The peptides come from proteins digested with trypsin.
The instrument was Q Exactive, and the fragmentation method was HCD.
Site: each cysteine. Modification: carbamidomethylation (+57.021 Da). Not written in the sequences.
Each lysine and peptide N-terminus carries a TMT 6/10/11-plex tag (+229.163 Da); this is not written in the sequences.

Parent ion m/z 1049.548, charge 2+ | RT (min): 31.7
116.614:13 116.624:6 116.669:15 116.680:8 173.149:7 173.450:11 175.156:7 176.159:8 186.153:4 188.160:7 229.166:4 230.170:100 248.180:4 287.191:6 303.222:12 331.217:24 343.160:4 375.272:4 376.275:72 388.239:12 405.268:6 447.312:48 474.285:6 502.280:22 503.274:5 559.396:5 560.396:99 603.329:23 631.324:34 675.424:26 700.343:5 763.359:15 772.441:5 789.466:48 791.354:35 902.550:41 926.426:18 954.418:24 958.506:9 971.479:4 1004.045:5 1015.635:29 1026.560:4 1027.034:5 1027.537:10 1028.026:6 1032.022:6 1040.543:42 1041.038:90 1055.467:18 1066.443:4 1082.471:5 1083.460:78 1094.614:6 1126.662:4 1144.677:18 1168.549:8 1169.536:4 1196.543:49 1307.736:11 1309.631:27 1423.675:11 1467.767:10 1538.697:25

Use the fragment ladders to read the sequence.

The neutral mass is 2097.081 Da for the 2+ precursor at m/z 1049.548.

Stepping through the y ions from the C-terminus, beginning from water plus a proton (19.018):
y1 376.275: +357.257 = K(+229.16)
y2 447.312: +71.037 = A
y3 560.396: +113.084 = L/I
y4 675.424: +115.028 = D
y5 789.466: +114.042 = N
y6 902.550: +113.084 = L/I
y7 1015.635: +113.085 = L/I
y8 1144.677: +129.042 = E
y9 1307.736: +163.059 = Y
y10 1467.767: +160.031 = C(+57.02)
Final y -> MH+: 630.32 = residues left unassigned

b ions in order from the N-terminus, measured from a proton (1.007):
b1 331.217: +330.210 = T with the terminal +229.16
b2 388.239: +57.022 = G
b3 502.280: +114.041 = N
b4 631.324: +129.044 = E
b5 791.354: +160.030 = C(+57.02)
b6 954.418: +163.064 = Y
b7 1083.460: +129.042 = E
b8 1196.543: +113.083 = L/I
b9 1309.631: +113.088 = L/I
b10 1423.675: +114.044 = N
b11 1538.697: +115.022 = D
Beyond the last b ion, up to the whole peptide (MH+, less water): 541.38 = residues left unassigned

The peptide that matches is TGNECYELLNDLAK, with a calculated mass of 2097.082 Da. The mass differences alone cannot distinguish L from I.

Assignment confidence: very strong
Peak assignments: 230.170: intact tag, 303.222: a1, 331.217: b1, 343.160: int. LND, 376.275: y1, 388.239: b2, 447.312: y2, 474.285: a3, 502.280: b3, 560.396: y3, 603.329: a4, 631.324: b4, 675.424: y4, 763.359: a5, 772.441: y5-NH3, 789.466: y5, 791.354: b5, 902.550: y6, 926.426: a6, 954.418: b6, 1015.635: y7, 1040.543: prec-H2O(2+), 1041.038: prec-NH3(2+), 1055.467: a7, 1083.460: b7, 1126.662: y8-H2O, 1144.677: y8, 1168.549: a8, 1196.543: b8, 1307.736: y9, 1309.631: b9, 1423.675: b10, 1467.767: y10, 1538.697: b11